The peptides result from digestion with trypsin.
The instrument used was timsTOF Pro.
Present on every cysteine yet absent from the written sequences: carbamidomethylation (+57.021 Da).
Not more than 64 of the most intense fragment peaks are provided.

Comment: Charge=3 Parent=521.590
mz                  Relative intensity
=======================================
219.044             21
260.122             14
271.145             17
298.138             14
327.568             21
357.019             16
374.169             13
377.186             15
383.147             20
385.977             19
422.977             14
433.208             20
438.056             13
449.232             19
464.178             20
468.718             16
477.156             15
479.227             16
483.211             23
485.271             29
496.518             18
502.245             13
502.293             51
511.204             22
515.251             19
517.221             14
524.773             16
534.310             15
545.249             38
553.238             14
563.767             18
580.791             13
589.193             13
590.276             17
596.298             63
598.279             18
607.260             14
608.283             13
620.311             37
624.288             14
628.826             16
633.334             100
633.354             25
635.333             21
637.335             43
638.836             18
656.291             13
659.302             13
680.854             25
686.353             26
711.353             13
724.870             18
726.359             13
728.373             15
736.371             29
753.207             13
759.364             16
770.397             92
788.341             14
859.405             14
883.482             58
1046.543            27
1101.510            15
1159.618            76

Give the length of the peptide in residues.
13 residues in total.

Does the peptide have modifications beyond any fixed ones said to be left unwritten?
No.

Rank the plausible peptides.
DSSNLYLHMNQLK [0.98]

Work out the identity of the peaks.
y5 633.334, y6 770.397, y9 1159.618, y7 883.482, y4 502.293, y10++ 637.335, YLHM internal 545.249, y4-NH3 485.271, y8 1046.543, y11++ 680.854, HMNQ internal 511.204, HMN internal 383.147, y8-NH3++ 515.251, y10-NH3++ 628.826, y6-NH3++ 377.186, b5 517.221

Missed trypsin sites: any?
Missed sites: 0.

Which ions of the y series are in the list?
y4, y5, y6, y7, y8, y9, y10 and y11.